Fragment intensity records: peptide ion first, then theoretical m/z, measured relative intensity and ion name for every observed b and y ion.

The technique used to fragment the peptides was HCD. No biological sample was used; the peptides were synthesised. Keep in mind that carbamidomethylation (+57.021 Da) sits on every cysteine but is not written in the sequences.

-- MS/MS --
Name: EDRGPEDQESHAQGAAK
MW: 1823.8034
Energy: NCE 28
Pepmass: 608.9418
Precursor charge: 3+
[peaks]
147.113;49 y1
218.150;24 y2
289.187;7 y3
341.685;28 y7++
346.208;21 y4
385.201;49 y8++
400.164;6 b7++
401.178;11 b3
449.723;4 y9++
458.199;5 b4
464.194;15 b8++
474.267;17 y5
513.752;29 y10++
528.715;10 b9++
545.304;63 y6
555.252;5 b5
571.265;23 y11++
572.231;6 b10++
640.761;31 b11++
676.279;28 b12++
682.363;32 y7
684.295;23 b6
712.824;18 y14++
740.308;29 b13++
768.819;49 b14++
769.395;36 y8
799.322;75 b7
804.338;100 b15++
839.856;83 b16++
898.438;22 y9
927.380;20 b8
1056.423;29 b9
1143.455;19 b10

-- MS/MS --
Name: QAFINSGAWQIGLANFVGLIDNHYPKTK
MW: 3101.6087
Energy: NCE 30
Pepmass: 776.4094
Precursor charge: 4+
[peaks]
147.113;4 y1
200.103;6 b2
248.160;2 y2
347.171;8 b3
460.255;6 b4
473.308;18 y4
558.296;2 y9++
614.838;2 y10++
636.372;5 y5
643.349;13 y11++
661.330;6 b6
667.370;6 y18+++
692.883;10 y12++
718.352;6 b7
766.417;10 y13++
789.389;34 b8
823.438;24 y14++
858.957;29 y15++
887.473;17 y7
915.499;15 y16++
919.489;3 y25+++
944.010;100 y17++
975.468;9 b9
1000.552;45 y18++
1064.581;12 y19++
1103.527;13 b10
1115.584;5 y9
1273.632;4 b12
1285.690;11 y11
1384.758;3 y12

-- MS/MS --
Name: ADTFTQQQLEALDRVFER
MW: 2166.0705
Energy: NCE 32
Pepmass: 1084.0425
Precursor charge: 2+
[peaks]
175.119;16 y1
288.119;5 b3
304.162;1 y2
435.187;1 b4
451.230;3 y3
536.235;3 b5
550.298;6 y4
664.294;2 b6
688.370;3 y11++
706.399;17 y5
752.399;3 y12++
792.352;3 b7
816.429;3 y13++
866.952;3 y14++
920.411;2 b8
934.510;1 y7
940.487;5 y15++
991.010;100 y16++
1005.548;6 y8
1033.495;3 b9
1048.524;1 y17++
1162.537;2 b10
1247.674;2 y10
1375.733;1 y11
1461.686;1 b13
1617.787;1 b14
1716.855;1 b15
1992.966;5 b17

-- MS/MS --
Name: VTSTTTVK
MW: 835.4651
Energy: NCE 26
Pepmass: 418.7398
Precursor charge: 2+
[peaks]
147.113;6 y1
201.123;27 b2
246.181;3 y2
347.229;4 y3
369.206;2 y7++
448.277;4 y4
490.251;2 b5
549.324;7 y5
591.298;1 b6
636.356;100 y6
737.404;64 y7

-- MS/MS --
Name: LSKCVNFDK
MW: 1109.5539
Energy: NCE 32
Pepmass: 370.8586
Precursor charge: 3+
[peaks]
147.113;46 y1
201.123;5 b2
262.140;46 y2
409.208;41 y3
455.726;12 y7++
489.249;9 b4
523.251;46 y4
622.320;31 y5
782.350;100 y6

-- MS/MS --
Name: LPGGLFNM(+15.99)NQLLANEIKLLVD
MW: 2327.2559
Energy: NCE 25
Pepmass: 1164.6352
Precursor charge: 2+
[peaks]
211.144;4 b2
233.113;3 y2
325.187;9 b4
438.271;13 b5
585.340;18 b6
587.376;36 y5
699.382;10 b7
700.460;12 y6
829.503;5 y7
846.418;6 b8
935.498;13 b17++
943.546;20 y8
992.040;100 b18++
1014.583;24 y9
1048.582;62 b19++
1059.567;10 y19++
1088.519;13 b10
1098.116;31 b20++
1108.093;21 y20++
1127.667;9 y10
1201.603;25 b11
1314.688;28 b12
1385.725;17 b13
1499.767;6 b14
1628.810;5 b15
1741.894;6 b16